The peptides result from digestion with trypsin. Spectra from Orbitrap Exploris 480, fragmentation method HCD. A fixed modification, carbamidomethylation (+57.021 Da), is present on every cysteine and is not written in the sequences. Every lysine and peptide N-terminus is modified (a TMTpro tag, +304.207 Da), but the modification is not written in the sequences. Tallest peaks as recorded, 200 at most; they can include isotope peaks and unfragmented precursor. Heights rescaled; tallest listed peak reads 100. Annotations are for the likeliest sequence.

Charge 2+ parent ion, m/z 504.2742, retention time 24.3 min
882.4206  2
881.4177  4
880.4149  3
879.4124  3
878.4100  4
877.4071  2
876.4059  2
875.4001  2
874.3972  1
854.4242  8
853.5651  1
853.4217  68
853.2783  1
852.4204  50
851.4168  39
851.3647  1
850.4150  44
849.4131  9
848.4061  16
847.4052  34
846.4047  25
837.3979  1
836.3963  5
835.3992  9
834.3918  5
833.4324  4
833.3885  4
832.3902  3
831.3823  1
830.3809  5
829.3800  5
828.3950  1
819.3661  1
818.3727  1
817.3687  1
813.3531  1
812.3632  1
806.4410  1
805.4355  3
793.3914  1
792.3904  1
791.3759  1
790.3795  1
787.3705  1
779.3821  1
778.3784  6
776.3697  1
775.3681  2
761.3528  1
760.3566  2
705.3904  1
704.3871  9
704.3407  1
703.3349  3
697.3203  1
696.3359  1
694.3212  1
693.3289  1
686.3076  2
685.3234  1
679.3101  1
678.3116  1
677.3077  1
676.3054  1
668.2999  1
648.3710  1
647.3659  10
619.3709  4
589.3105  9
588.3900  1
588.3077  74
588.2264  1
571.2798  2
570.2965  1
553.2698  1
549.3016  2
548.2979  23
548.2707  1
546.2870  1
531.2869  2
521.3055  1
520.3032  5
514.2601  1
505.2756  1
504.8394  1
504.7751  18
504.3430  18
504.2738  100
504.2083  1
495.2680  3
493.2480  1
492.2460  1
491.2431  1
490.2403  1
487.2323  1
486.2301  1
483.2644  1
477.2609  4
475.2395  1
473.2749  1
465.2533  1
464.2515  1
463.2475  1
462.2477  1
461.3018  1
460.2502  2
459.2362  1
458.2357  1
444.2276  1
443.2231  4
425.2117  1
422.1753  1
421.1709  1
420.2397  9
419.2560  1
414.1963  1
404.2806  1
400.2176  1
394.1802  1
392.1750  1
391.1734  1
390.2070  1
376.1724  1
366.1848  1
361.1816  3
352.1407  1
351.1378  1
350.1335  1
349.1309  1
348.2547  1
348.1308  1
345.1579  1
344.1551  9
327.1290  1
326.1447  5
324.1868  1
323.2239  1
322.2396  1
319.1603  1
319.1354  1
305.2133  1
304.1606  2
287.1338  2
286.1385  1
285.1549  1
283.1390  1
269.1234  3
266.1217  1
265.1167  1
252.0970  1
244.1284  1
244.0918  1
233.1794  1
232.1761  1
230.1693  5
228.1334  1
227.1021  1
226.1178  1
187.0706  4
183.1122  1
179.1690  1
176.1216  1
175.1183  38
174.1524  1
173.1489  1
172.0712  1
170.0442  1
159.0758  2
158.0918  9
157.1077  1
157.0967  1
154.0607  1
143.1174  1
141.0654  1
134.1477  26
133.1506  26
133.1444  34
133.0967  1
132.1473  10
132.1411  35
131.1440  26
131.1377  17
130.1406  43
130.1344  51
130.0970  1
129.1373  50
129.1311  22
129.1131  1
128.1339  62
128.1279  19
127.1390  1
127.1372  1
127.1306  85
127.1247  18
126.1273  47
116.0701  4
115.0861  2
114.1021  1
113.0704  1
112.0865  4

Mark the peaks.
{"504.2738": "precursor(2+)", "127.1306": "reporter ion", "588.3077": "y6", "128.1339": "reporter ion", "130.1344": "reporter ion", "129.1373": "reporter ion", "126.1273": "reporter ion", "130.1406": "reporter ion", "175.1183": "y1", "132.1411": "reporter ion", "133.1444": "reporter ion", "131.1440": "reporter ion", "134.1477": "reporter ion", "133.1506": "reporter ion", "548.2979": "b3", "129.1311": "reporter ion", "128.1279": "reporter ion", "504.7751": "precursor(2+) 13C", "127.1247": "reporter ion", "131.1377": "reporter ion", "647.3659": "b4", "132.1473": "reporter ion", "589.3105": "y6 13C", "420.2397": "b1", "704.3871": "b5", "158.0918": "y1-NH3", "344.1551": "y3-NH3", "520.3032": "a3", "112.0865": "imm. R-NH3", "443.2231": "y4-NH3", "833.4324": "b6", "477.2609": "b2", "619.3709": "a4", "361.1816": "y3", "805.4355": "a6", "495.2680": "precursor-H2O(2+)", "460.2502": "y4", "287.1338": "y2-NH3", "549.3016": "b3 13C", "571.2798": "y6-NH3", "531.2869": "y5", "304.1606": "y2", "305.2133": "intact tag", "570.2965": "y6-H2O", "705.3904": "b5 13C", "286.1385": "VGE internal", "648.3710": "b4 13C", "157.1077": "y1-H2O", "176.1216": "y1 13C", "285.1549": "GAVG internal", "129.1131": "imm. R", "505.2756": "precursor(2+) 13C2", "228.1334": "GAV internal", "806.4410": "a6 13C", "127.1390": "reporter ion", "514.2601": "y5-NH3", "345.1579": "y3-NH3 13C", "127.1372": "reporter ion", "444.2276": "y4-NH3 13C", "521.3055": "a3 13C"}

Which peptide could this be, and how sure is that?
#1 DGAVGER - 99%

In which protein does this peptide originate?
Collagen alpha-2(V) chain (COL5A2, P05997), residues 1061 to 1067.

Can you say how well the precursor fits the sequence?
From the calculated m/z, 504.2757, an error of -2.9 ppm follows.

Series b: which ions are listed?
b1, b2, b3, b4, b5 and b6.

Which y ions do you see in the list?
y1, y2, y3, y4, y5 and y6.